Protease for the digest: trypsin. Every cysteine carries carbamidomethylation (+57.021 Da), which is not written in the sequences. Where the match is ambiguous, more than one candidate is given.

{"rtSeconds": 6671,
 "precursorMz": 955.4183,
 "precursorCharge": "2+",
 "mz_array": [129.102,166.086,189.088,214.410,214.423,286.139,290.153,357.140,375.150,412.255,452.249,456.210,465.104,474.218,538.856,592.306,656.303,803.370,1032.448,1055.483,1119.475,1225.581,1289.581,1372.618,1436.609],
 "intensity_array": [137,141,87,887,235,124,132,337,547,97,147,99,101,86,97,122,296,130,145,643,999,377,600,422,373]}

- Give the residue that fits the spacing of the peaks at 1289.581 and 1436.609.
  Observed difference: 147.028. Matching residue: methionine (M) with oxidation. Residue mass: 147.035.

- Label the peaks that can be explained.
  - y4, 452.249
- y6 +GM[+15.9949], 656.303
- y7 +F, 803.370
- y9 +DN, 1032.448
- y10 +S, 1119.475
- y12 +GI, 1289.581
- y13 +M[+15.9949], 1436.609
- b2 +ST, 189.088
- b4 +GE, 375.150
- b5 +V, 474.218
- y1-H2O, 129.102
- y6-CH4SO, 592.306
- y10-CH4SO, 1055.483
- y12-CH4SO, 1225.581
- y13-CH4SO, 1372.618
- b4-H2O, 357.140
- b5-H2O, 456.210
- internal-GEV, 286.139

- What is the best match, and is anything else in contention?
  STGEVM[+15.9949]GISDNFGM[+15.9949]SFAK
Certainty: 99%
Also possible: none in contention

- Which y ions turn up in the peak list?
  y4, y6, y7, y9, y10, y12 and y13.